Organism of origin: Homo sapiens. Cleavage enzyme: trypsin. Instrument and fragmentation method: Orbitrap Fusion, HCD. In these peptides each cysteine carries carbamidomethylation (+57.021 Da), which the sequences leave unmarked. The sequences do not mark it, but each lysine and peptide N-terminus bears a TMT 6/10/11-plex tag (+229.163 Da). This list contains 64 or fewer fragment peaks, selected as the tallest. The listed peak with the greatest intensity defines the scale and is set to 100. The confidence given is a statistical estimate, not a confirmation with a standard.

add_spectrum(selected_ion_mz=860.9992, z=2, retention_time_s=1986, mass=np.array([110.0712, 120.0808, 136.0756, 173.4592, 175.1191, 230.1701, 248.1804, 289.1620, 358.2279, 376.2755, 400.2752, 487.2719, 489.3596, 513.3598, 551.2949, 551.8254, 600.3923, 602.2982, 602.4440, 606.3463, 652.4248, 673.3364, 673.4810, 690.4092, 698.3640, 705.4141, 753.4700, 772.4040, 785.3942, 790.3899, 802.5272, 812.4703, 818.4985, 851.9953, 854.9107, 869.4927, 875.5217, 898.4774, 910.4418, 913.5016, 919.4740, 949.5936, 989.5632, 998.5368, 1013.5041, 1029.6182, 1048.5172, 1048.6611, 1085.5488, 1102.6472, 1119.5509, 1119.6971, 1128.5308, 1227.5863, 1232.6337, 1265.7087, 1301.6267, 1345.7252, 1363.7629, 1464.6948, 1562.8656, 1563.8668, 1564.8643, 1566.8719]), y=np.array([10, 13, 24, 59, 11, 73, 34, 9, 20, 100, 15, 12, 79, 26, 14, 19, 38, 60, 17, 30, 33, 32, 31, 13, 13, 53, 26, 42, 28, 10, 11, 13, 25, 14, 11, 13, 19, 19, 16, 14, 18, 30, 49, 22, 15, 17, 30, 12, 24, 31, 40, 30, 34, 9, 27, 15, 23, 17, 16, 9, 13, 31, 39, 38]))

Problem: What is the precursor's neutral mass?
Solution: Computed: 1719.984 Da. Method: (m/z − 1.00728) × 2.

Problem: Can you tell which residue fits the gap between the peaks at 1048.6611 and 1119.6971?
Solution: Between the peaks lies a gap of 71.0360, matching alanine (A), for which the residue mass is 71.0371.

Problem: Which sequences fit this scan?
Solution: QEDAVFEAILK 0.99

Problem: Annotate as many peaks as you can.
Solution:
376.2755 → y1
489.3596 → y2
230.1701 → intact tag
602.2982 → b3
772.4040 → b5
1119.5509 → b8
673.3364 → b4
673.4810 → y4
949.5936 → y6
1048.5172 → b7
1119.6971 → y8
1232.6337 → b9
358.2279 → b1
919.4740 → b6
1345.7252 → b10
602.4440 → y3
1363.7629 → y10
851.9953 → parent-H2O++
120.0808 → Imm-F
487.2719 → b2
1048.6611 → y7
802.5272 → y5

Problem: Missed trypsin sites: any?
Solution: It has none.

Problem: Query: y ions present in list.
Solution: y1, y2, y3, y4, y5, y6, y7, y8 and y10.